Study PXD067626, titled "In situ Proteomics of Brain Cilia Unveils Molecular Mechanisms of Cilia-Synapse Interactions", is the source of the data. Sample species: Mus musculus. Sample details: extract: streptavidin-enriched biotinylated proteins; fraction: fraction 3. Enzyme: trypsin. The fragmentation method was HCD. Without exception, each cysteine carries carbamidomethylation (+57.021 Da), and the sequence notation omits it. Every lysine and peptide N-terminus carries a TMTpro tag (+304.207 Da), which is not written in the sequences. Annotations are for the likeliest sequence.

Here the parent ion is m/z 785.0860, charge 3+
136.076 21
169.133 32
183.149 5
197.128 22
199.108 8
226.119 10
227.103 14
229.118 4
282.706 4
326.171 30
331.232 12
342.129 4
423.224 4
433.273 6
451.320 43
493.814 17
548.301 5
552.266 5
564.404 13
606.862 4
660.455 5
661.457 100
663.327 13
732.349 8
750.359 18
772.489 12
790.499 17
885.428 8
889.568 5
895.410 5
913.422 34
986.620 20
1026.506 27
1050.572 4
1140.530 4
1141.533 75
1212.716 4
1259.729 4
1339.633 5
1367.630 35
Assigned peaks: 451.320 is y1 +K; 564.404 is y2 +L; 282.706 is y2++; 661.457 is y3 +P; 331.232 is y3++; 790.499 is y4 +E; 889.568 is y5 +V; 986.620 is y6 +P; 493.814 is y6++; 1212.716 is y8 +PE; 606.862 is y8++; 433.273 is b1 +Q; 548.301 is b2 +D; 663.327 is b3 +D; 750.359 is b4 +S; 913.422 is b5 +Y; 1026.506 is b6 +I; 1141.533 is b7 +D; 1367.630 is b9 +PE; 772.489 is y4-H2O; 732.349 is b4-H2O; 895.410 is b5-H2O; 885.428 is a5; 1339.633 is a9; 169.133 is internal-PV-CO; 197.128 is internal-PV; 199.108 is internal-PE-CO; 227.103 is internal-PE; 229.118 is internal-ID; 326.171 is internal-IDP; 342.129 is internal-DPE; 423.224 is internal-PEPV; 552.266 is internal-PEPVE; 136.076 is imm. Y
Candidate: QDDSYIDPEPVEPLK - 0.99
Mods: only the fixed ones | Elemental formula: C93[13C]14H167N19[15N]4O35 | Error: +0.7 ppm | Explained intensity: 95% | Cleavages seen: 13 of 14 | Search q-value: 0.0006 | Protein's organism: Mus musculus | Observed mass: 2352.236 Da | Order not shown by the fragments: P8-E9